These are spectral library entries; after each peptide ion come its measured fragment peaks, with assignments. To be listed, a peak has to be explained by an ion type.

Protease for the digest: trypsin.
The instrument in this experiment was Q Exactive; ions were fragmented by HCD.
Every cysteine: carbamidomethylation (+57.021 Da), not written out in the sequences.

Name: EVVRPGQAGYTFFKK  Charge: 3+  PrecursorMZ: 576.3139
120.081 47 Imm-F
129.102 100 y1-H2O
130.086 17 y1-NH3
136.076 88 Imm-Y
147.113 28 y1
201.123 83 a2
211.107 9 b2-H2O
221.128 14 int TF-CO
229.118 13 b2
249.123 12 int TF
257.197 10 y2-H2O
275.207 33 y2
276.170 36 int FK
283.140 20 int PGQ
310.175 9 b3-H2O
322.139 8 int GYT
410.227 9 b8-H2O 2+
422.275 28 y3
439.241 16 int RPGQ
466.277 65 b4-H2O
569.344 26 y4
620.351 30 b6-H2O
670.391 44 y5
700.378 12 y12 2+
748.409 51 b7-H2O
749.911 37 y13 2+
766.419 11 b7
819.444 10 b8-H2O
833.456 15 y6
876.467 33 b9-H2O
890.476 35 y7
894.478 10 b9
961.515 20 y8
Posterior probability: 99%